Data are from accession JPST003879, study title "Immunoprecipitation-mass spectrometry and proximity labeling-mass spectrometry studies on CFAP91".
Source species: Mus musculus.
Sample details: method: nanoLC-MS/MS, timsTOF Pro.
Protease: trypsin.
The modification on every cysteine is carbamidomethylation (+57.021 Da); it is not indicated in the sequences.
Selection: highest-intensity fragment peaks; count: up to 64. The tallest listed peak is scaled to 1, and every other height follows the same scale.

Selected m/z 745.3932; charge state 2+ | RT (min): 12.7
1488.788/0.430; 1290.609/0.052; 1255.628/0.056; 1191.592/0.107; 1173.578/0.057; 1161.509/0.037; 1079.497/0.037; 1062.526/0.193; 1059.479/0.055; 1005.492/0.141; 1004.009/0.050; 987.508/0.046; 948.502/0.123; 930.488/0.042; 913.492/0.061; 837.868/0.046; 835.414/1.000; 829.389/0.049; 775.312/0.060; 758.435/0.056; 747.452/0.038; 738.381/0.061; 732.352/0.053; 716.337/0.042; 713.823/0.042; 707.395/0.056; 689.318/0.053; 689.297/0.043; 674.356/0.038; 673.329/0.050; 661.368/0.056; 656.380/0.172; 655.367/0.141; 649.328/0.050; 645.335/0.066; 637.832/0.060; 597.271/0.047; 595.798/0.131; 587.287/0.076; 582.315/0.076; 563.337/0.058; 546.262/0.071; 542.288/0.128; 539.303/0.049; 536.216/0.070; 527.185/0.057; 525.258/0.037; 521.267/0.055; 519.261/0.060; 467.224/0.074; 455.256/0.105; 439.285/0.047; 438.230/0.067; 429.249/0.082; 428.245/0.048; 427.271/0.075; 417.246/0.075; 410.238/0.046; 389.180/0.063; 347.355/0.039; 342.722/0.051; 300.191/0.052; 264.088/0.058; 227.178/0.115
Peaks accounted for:
738.381,y6
835.414,y7
948.502,y8
1062.526,y9
595.798,y10^2
645.335,y11^2
300.191,b3
428.245,b4
542.288,b5
655.367,b6
930.488,y8-H2O
1173.578,y10-NH3
587.287,y10-NH3^2
410.238,b4-H2O
525.258,b5-NH3
455.256,internal VQNI
Candidate: TVVQNIPDFDTIK
Probability correct: 0.99
Elemental formula: C67H108N16O22; Precursor mass error: -7.1 ppm; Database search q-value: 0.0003; Source protein: Protein kintoun (Dnaaf2, Q8BPI1); Taxon: Mus musculus; Precursor neutral mass: 1488.772 Da; Order taken from the database: T1-V2, D8-K13